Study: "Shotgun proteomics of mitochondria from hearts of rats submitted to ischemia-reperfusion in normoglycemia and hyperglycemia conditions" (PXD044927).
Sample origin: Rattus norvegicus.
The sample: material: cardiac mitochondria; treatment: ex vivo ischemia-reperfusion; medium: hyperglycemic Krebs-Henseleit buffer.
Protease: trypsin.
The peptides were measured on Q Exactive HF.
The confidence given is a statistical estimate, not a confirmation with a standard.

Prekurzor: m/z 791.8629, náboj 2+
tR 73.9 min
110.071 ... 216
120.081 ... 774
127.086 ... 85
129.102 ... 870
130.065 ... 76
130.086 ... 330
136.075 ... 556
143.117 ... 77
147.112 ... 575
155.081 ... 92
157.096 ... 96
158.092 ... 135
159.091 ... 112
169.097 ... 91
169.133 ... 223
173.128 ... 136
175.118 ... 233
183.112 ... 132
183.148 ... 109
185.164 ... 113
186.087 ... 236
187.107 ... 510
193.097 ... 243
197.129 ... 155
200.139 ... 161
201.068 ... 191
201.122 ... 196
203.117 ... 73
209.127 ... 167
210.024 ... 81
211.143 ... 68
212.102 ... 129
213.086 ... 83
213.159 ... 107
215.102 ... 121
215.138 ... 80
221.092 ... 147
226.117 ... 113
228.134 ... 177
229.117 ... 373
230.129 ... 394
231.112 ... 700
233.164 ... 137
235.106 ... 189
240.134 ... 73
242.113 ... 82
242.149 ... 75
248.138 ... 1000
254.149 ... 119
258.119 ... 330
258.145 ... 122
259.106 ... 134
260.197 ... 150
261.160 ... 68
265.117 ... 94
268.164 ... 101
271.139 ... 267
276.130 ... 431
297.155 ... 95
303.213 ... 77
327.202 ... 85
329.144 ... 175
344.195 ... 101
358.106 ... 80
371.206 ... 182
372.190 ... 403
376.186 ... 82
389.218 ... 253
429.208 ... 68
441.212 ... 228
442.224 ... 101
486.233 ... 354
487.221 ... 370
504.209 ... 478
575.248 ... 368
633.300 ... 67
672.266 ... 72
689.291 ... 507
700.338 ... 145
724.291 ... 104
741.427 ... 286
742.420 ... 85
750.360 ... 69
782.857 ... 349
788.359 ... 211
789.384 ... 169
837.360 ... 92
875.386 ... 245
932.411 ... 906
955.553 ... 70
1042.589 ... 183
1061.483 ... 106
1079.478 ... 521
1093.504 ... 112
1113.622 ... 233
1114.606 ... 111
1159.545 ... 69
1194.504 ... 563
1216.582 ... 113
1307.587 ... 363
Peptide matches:
1. QFLDFGSVNAC(+125.05)EK	very strong
Monoisotopic mass: 1581.7133 Da; Precursor mass error: -1.3 ppm; Matched intensity: 56%; Backbone bonds with an ion: 10 of 12; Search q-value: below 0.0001; Source protein: [Pyruvate dehydrogenase (acetyl-transferring)] kinase isozyme 1, mitochondrial (Pdk1, Q63065)
Ions assigned:
y1 147.112
y3 504.209
y4 575.248
y5 689.291
y6 788.359
y7 875.386
y8 932.411
y9 1079.478
y10 1194.504
b2 276.130
b3 389.218
y1-H2O 129.102
y1-NH3 130.086
y2-H2O 258.145
y5-NH3 672.266
b2-H2O 258.119
b2-NH3 259.106
b3-H2O 371.206
b3-NH3 372.190
b4-H2O 486.233
b4-NH3 487.221
b5-H2O 633.300
a2 248.138
parent-H2O²⁺ 782.857
int NA-CO 158.092
int SV-H2O 169.097
int NA 186.087
int SV 187.107
int LD-CO 201.122
int LD 229.117
int FL-CO 233.164
int FL 261.160
int C(+125.05)E 358.106
int FLD 376.186
imm. F 120.081